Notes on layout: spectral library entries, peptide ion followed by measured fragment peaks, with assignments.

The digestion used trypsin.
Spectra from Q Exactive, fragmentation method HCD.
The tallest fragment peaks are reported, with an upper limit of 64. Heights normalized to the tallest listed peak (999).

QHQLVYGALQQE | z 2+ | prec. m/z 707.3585
> 101.071 (510) = a1
> 102.055 (191) = imm(E)
> 110.072 (186) = imm(H)
> 120.081 (390)
> 129.066 (257) = internal GA
> 129.102 (591)
> 136.076 (404) = imm(Y)
> 143.118 (215)
> 147.113 (328)
> 148.060 (316) = y1
> 157.133 (212) = internal AL-CO
> 171.076 (227)
> 175.119 (251)
> 185.129 (240) = internal AL
> 187.144 (171)
> 189.087 (226)
> 197.129 (201)
> 214.154 (202) = internal QL-CO
> 215.139 (186)
> 216.098 (259)
> 217.082 (425)
> 218.150 (357)
> 240.097 (367)
> 241.081 (252)
> 242.149 (560) = internal QL
> 257.124 (229) = internal QQ
> 258.108 (999) = y2-H2O
> 259.091 (646) = y2-NH3
> 266.125 (214) = b2
> 276.119 (615) = y2
> 284.162 (194)
> 331.124 (199)
> 352.113 (198)
> 386.168 (344) = y3-H2O
> 387.150 (323) = y3-NH3
> 394.183 (199) = b3
> 449.233 (213) = b8^2+
> 471.284 (238)
> 490.245 (331) = b4-NH3
> 501.267 (920)
> 507.268 (207) = b4
> 586.295 (224)
> 588.325 (181) = b5-H2O
> 589.309 (346) = b5-NH3
> 606.336 (444) = b5
> 619.296 (192)
> 648.336 (370)
> 654.833 (203)
> 701.373 (221)
> 759.366 (203)
> 769.398 (349) = b6
> 776.394 (226)
> 791.390 (211)
> 792.405 (225)
> 809.399 (174) = b7-NH3
> 878.503 (178)
> 880.436 (241) = b8-NH3
> 884.452 (219)
> 897.457 (840) = b8
> 905.437 (359)
> 1010.543 (440) = b9
> 1052.506 (225)
> 1138.602 (178) = b10
> 1171.580 (233)
Confidence in the match: 99%

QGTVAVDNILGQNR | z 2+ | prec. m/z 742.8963
> 120.081 (444)
> 129.102 (386)
> 136.076 (681)
> 143.118 (307) = internal VA-CO
> 171.113 (183) = internal VA
> 175.119 (489) = y1
> 185.164 (153)
> 186.087 (257) = b2
> 199.071 (187)
> 201.123 (151) = internal TV
> 207.112 (268)
> 228.134 (204) = internal NI
> 242.150 (215)
> 243.109 (151) = internal QN
> 269.124 (244) = b3-H2O
> 270.108 (315) = b3-NH3
> 287.135 (363) = b3
> 323.172 (183)
> 341.182 (352)
> 344.198 (139)
> 368.194 (230) = b4-H2O
> 369.176 (422) = b4-NH3
> 417.743 (215)
> 439.232 (145) = b5-H2O
> 440.213 (445) = b5-NH3
> 469.771 (135)
> 470.270 (138)
> 474.241 (630) = y4
> 491.276 (160)
> 538.299 (147) = b6-H2O
> 582.323 (134)
> 582.657 (183)
> 587.328 (536) = y5
> 626.262 (840)
> 664.365 (238)
> 675.343 (196)
> 689.319 (522)
> 717.380 (160)
> 725.386 (487)
> 733.889 (961) = precursor-H2O^2+
> 737.431 (506)
> 739.335 (268)
> 747.337 (133)
> 788.430 (135)
> 814.456 (345) = y7
> 881.444 (151)
> 883.342 (217)
> 909.439 (400)
> 917.454 (149)
> 918.382 (390)
> 929.478 (999) = y8
> 981.543 (267)
> 988.538 (132)
> 1028.550 (768) = y9
> 1029.577 (226)
> 1046.446 (205)
> 1080.620 (267)
> 1098.498 (137)
> 1099.583 (823) = y10
> 1117.583 (154)
> 1154.460 (179)
> 1198.652 (302) = y11
> 1251.513 (214)
> 1252.558 (181)
Confidence in the match: 99%

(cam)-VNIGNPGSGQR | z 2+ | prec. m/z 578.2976
> 84.081 (171)
> 85.814 (18)
> 85.819 (23)
> 86.097 (158) = imm(L/I)
> 96.774 (56)
> 101.071 (20) = imm(Q)
> 120.081 (19)
> 129.102 (999) = a1
> 130.086 (59)
> 136.076 (84)
> 143.118 (59) = internal IG-CO
> 147.112 (60)
> 148.060 (19)
> 169.134 (22)
> 171.113 (93) = internal IG
> 173.092 (20)
> 173.128 (47)
> 175.119 (66) = y1
> 184.108 (236)
> 187.144 (42)
> 197.128 (19)
> 200.140 (43) = internal NI-CO
> 201.123 (21)
> 203.121 (36)
> 215.138 (20)
> 226.118 (177)
> 228.134 (44) = internal NI
> 243.144 (36) = a2
> 244.128 (52)
> 254.149 (38)
> 261.155 (39)
> 271.109 (20)
> 271.139 (827) = b2
> 272.139 (61)
> 279.100 (58)
> 300.155 (82)
> 301.154 (36) = y6^2+
> 310.174 (22)
> 339.202 (38)
> 355.197 (20)
> 360.195 (20) = y3
> 362.203 (36)
> 384.224 (160) = b3
> 441.245 (20) = b4
> 493.240 (22)
> 504.248 (18) = y5
> 510.264 (34)
> 532.296 (19)
> 533.296 (38)
> 538.258 (22) = b5-NH3
> 569.776 (40)
> 574.278 (83)
> 583.303 (49)
> 584.276 (19) = y6-NH3
> 601.304 (541) = y6
> 715.347 (111) = y7
> 772.367 (728) = y8
> 785.329 (88)
> 884.396 (35)
> 885.453 (383) = y9
> 982.465 (37) = y10-NH3
> 999.494 (193) = y10
> 1000.480 (44)
> 1010.470 (65)
Confidence in the match: 85%

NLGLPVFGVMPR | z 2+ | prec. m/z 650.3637
> 96.776 (46)
> 100.278 (45)
> 101.072 (25)
> 102.055 (54)
> 115.087 (23)
> 120.081 (80) = imm(F)
> 129.102 (39)
> 130.050 (29)
> 136.076 (36)
> 141.102 (22)
> 143.081 (20)
> 143.118 (34) = internal LG-CO
> 147.076 (21)
> 155.118 (23)
> 157.133 (36)
> 159.112 (44)
> 169.133 (43) = internal PV-CO
> 171.113 (27) = internal LG
> 173.128 (23)
> 175.119 (67) = y1
> 183.112 (41)
> 183.149 (23)
> 185.128 (26)
> 187.107 (41)
> 197.128 (120) = internal PV
> 200.139 (280) = a2
> 201.123 (23)
> 211.107 (35) = b2-NH3
> 215.139 (114)
> 225.123 (26)
> 228.134 (687) = b2
> 242.150 (19)
> 243.134 (26)
> 268.129 (37) = b3-NH3
> 272.171 (41) = y2
> 285.155 (602) = b3
> 354.163 (32)
> 370.244 (53) = a4
> 398.237 (54) = b4
> 403.213 (28) = y3
> 451.749 (81) = y8^2+
> 472.326 (63)
> 500.288 (22) = internal PVFGV
> 559.301 (66) = y5
> 564.294 (28)
> 571.394 (18)
> 611.848 (21)
> 628.413 (49)
> 669.365 (20)
> 706.369 (99) = y6
> 729.463 (21)
> 733.888 (19)
> 790.420 (38)
> 805.441 (38) = y7
> 831.452 (26)
> 843.507 (25)
> 848.422 (36)
> 853.404 (31)
> 854.944 (52)
> 902.490 (999) = y8
> 972.545 (53)
> 1015.572 (30) = y9
> 1072.596 (190) = y10
> 1085.631 (23)
Confidence in the match: 99%

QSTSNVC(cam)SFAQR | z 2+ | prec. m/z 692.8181
> 96.776 (47)
> 101.071 (133) = a1
> 102.055 (45)
> 116.071 (72)
> 120.081 (204) = imm(F)
> 129.102 (104)
> 136.076 (51)
> 143.081 (60)
> 147.113 (70)
> 157.133 (87)
> 171.076 (103)
> 175.119 (173) = y1
> 185.128 (61)
> 186.122 (51)
> 188.103 (95) = a2
> 198.087 (105) = b2-H2O
> 199.072 (61) = b2-NH3
> 200.102 (49) = internal AQ
> 202.082 (46) = internal SN
> 215.139 (52)
> 216.098 (183) = b2
> 226.118 (55)
> 235.107 (56) = internal SF
> 243.135 (53)
> 244.092 (51)
> 263.102 (63)
> 282.107 (53)
> 299.134 (70) = b3-H2O
> 300.119 (67) = b3-NH3
> 303.177 (94) = y2
> 317.148 (50) = b3
> 320.123 (84)
> 351.130 (49)
> 369.140 (58)
> 374.215 (159) = y3
> 469.275 (52)
> 483.180 (93)
> 491.237 (50) = y8^2+
> 501.194 (117) = b5-NH3
> 521.283 (117) = y4
> 600.262 (244) = b6-NH3
> 608.315 (320) = y5
> 641.374 (48)
> 642.819 (77)
> 666.296 (51)
> 674.803 (84)
> 675.313 (138)
> 676.350 (71)
> 683.306 (73)
> 683.811 (999) = precursor-H2O^2+
> 768.345 (790) = y6
> 791.367 (52)
> 837.351 (72)
> 867.411 (270) = y7
> 877.401 (80)
> 878.401 (84)
> 981.456 (196) = y8
> 984.419 (48)
> 992.422 (47)
> 993.426 (97)
> 1068.489 (210) = y9
> 1121.482 (75)
> 1169.534 (218) = y10
> 1256.576 (54) = y11
Confidence in the match: 99%